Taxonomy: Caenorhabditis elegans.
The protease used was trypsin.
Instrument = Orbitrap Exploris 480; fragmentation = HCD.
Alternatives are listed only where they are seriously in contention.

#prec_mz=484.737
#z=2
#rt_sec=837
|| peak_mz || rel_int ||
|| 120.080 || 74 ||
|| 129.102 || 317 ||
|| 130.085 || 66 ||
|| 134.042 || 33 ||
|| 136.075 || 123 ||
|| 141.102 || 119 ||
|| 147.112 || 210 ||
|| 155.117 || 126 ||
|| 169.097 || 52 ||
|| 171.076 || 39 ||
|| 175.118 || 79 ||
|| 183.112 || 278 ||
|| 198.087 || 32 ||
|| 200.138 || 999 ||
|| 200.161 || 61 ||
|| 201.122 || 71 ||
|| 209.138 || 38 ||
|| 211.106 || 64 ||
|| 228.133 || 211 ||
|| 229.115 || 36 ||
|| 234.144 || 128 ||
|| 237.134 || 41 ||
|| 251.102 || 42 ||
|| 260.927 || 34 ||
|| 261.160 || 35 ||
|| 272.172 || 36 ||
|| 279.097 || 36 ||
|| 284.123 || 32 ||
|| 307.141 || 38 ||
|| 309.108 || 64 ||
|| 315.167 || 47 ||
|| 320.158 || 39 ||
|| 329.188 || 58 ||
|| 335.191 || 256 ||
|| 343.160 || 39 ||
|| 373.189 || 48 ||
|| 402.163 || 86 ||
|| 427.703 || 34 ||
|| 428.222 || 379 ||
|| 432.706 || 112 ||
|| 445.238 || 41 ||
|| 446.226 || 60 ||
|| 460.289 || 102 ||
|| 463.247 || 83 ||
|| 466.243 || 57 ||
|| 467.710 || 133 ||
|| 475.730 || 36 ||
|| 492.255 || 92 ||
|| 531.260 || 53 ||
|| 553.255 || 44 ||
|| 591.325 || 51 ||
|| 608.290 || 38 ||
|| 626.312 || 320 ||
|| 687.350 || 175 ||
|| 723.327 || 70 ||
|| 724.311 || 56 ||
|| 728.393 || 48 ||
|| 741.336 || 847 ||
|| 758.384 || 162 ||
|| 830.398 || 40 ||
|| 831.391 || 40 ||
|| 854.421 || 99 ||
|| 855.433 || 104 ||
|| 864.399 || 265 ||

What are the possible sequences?
NLDYQTSK
P(correct): 99%
Alternatives: none

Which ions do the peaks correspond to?
y1-H2O 129.102, y1-NH3 130.085, imm(Y) 136.075, y1 147.112, a2 200.138, int. LD-CO 201.122, b2-NH3 211.106, b2 228.133, int. LD 229.115, y2 234.144, int. DY-CO 251.102, int. DY 279.097, a3 315.167, y3 335.191, b3 343.160, y4-H2O 445.238, y4-NH3 446.226, y4 463.247, p-H2O++ 475.730, y5 626.312, y6-H2O 723.327, y6-NH3 724.311, y6 741.336, y7 854.421

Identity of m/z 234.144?
The ion y2 accounts for m/z 234.144: the last 2 residues (SK), charge 1+.

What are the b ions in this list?
b2 and b3.

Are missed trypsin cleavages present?
Count: 0.

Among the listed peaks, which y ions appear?
y1, y2, y3, y4, y5, y6 and y7.